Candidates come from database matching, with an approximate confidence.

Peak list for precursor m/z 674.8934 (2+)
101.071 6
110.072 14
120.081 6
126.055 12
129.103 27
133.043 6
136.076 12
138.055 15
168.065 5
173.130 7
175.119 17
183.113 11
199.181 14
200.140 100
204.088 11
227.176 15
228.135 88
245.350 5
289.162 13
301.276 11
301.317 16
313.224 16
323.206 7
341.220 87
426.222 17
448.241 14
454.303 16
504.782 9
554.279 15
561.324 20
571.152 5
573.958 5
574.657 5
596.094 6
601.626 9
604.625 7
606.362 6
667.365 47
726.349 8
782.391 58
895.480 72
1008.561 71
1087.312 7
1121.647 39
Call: NLLLLDLQHNR (very high, 99%)
Modified residues: none
Precursor error: +7.4 ppm
Intensity explained: 79%
Backbone bonds with an ion: 9 of 10
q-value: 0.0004
Taxon: Homo sapiens
Termini: one end was not made by the enzyme
Order not shown by the fragments: N1-L2
Peaks accounted for:
175.119  y(1)
289.162  y(2)
426.222  y(3)
554.279  y(4)
667.365  y(5)
782.391  y(6)
895.480  y(7)
448.241  y(7)²⁺
1008.561  y(8)
504.782  y(8)²⁺
1121.647  y(9)
561.324  y(9)²⁺
228.135  b(2)
341.220  b(3)
454.303  b(4)
323.206  b(3)-H2O
200.140  a(2)
313.224  a(3)
199.181  int LL-CO
227.176  int LL
101.071  Imm-Q
110.072  Imm-H

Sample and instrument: The sample was obtained from Homo sapiens. Conditions of this sample: material: articular cartilage; clinical group: normal (Collins grade 0-1); treatment: no treatment; time: 21 days culture; medium: low-glucose phenol red-free DMEM. Digest: trypsin. Recorded with HCD fragmentation (instrument: Q Exactive HF-X).